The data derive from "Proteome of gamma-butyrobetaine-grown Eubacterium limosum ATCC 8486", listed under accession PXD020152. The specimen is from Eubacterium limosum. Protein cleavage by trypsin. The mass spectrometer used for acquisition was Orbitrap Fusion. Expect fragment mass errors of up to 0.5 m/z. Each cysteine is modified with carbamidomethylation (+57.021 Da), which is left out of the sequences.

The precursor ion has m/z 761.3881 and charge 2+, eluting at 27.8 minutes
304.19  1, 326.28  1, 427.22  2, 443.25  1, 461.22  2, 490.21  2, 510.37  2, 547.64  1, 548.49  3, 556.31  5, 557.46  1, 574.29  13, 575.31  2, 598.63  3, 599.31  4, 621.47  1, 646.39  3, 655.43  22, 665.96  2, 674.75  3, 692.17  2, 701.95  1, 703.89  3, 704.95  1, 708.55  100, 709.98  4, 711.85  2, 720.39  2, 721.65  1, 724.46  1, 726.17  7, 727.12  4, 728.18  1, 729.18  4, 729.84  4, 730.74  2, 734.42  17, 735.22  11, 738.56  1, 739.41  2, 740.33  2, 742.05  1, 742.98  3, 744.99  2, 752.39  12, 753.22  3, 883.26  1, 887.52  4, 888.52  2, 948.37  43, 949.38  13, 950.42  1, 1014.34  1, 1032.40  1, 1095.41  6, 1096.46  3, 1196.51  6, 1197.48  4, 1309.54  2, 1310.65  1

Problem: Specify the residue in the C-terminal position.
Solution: R (arginine).

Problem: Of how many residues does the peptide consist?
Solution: A total of 13 residues.

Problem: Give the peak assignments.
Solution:
y4	490.21
y8	948.37
y9 +M(+15.99)	1095.41
y9++	548.49
y10 +T	1196.51
y10++	598.63
y11++ +L	655.43
b4	427.22
b5 +M(+15.99)	574.29
y11-H2O++	646.39
b5-H2O	556.31
prec-H2O++	752.39
b5-H2O 13C	557.46
b5 13C	575.31
y8 13C	949.38
y9 13C	1096.46
y10 13C	1197.48

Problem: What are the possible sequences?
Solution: VILTM(+15.99)PETMSVER (99%)

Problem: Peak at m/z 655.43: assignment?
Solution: At m/z 655.43 the ion is y11++, which denotes the last 11 residues (LTMPETMSVER), charge 2+.

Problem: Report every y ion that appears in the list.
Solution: y4, y8, y9, y10 and y11.